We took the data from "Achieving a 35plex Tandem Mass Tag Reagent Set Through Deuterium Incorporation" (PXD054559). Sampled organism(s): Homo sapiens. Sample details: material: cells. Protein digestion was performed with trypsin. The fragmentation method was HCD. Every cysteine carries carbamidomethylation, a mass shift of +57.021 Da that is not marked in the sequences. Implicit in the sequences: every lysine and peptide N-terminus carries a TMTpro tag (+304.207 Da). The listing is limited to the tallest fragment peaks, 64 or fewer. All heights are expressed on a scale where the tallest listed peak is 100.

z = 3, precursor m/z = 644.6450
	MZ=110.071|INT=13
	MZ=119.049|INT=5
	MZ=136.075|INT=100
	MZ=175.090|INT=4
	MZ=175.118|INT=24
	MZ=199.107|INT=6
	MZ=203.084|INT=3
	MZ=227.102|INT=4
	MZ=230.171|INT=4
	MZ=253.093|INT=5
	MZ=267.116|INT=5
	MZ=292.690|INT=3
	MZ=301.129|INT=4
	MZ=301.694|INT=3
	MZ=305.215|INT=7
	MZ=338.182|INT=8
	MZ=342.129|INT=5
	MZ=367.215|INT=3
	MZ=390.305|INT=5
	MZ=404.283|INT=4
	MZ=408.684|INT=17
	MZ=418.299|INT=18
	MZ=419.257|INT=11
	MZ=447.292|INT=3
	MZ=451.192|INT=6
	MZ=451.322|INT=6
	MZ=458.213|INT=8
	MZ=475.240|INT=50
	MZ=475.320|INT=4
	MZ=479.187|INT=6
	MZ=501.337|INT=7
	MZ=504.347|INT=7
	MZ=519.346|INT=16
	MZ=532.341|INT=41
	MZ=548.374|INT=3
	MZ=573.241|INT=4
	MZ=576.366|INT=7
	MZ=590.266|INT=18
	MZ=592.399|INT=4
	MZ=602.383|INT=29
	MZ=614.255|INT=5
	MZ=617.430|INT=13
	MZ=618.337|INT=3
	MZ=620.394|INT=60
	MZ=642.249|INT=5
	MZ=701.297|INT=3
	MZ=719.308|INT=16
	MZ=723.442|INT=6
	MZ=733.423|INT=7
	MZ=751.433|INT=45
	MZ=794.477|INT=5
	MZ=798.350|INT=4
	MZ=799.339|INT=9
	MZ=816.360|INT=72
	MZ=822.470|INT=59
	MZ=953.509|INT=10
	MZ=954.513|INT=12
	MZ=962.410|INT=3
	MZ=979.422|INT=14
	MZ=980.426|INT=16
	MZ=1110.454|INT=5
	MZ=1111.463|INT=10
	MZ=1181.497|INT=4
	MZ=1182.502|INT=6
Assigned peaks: {"imm H": 110.071, "imm Y": 136.075, "internal MA-CO": 175.090, "y1+": 175.118, "internal PE-CO": 199.107, "internal MA": 203.084, "internal PE": 227.102, "internal DH": 253.093, "internal HY": 301.129, "tag ion": 305.215, "y2+": 338.182, "internal PED": 342.129, "a1+": 390.305, "y6++": 408.684, "b1+": 418.299, "y3-NH3+": 458.213, "y3+": 475.240, "internal PEDH": 479.187, "b2-H2O+": 501.337, "b2+": 519.346, "y4-NH3+": 573.241, "y4+": 590.266, "a3+": 592.399, "b3-H2O+": 602.383, "b3+": 620.394, "internal PEDHY": 642.249, "y5-H2O+": 701.297, "y5+": 719.308, "a4+": 723.442, "b4-H2O+": 733.423, "b4+": 751.433, "a5+": 794.477, "y6-H2O+": 798.350, "y6-NH3+": 799.339, "y6+": 816.360, "b5+": 822.470, "b6+": 953.509, "b6+ iso1": 954.513, "y7+": 979.422, "y7+ iso1": 980.426, "y8+": 1110.454, "y9+": 1181.497}
Interpretation: LTTMAMYPEDHYR (99%)
Modified residues: only the fixed ones; Calculated mass: 1930.9242 Da; Mass error: -5.7 ppm; Bond coverage: 12 of 12; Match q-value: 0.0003; Residues the ladder does not order: none